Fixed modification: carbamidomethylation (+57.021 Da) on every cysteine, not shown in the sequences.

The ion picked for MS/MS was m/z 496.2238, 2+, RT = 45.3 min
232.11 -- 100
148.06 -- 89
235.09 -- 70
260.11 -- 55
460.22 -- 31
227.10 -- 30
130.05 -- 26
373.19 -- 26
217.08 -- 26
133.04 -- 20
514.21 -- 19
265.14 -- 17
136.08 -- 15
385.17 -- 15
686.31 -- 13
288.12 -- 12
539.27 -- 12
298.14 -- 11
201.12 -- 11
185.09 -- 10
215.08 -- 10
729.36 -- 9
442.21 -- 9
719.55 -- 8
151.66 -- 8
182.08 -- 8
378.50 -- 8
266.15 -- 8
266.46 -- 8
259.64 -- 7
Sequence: CVLSPEASE (0.99)
PTMs: only the fixed ones
Elemental formula: C40H66N10O17S
Monoisotopic mass: 990.4328 Da
Mass error: +0.2 ppm
Share of listed intensity explained: 85%
Cleavages seen: 6 of 8
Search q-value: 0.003
Precursor neutral mass: 990.433 Da
Stretches of unproven order: C1-V2, P5-E6
Marked peaks: 148.06 -> y1; 235.09 -> y2; 260.11 -> b2; 373.19 -> b3; 460.22 -> b4; 686.31 -> b6; 130.05 -> y1-H2O; 217.08 -> y2-H2O; 288.12 -> y3-H2O; 514.21 -> y5-H2O; 442.21 -> b4-H2O; 539.27 -> b5-H2O; 133.04 -> a1; 232.11 -> a2; 185.09 -> int. SP; 201.12 -> int. LS; 227.10 -> int. PE; 298.14 -> int. PEA; 385.17 -> int. SPEA

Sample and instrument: Protein digestion was performed with Asp-N. MS instrument: Orbitrap Exploris 480 | fragmentation: HCD.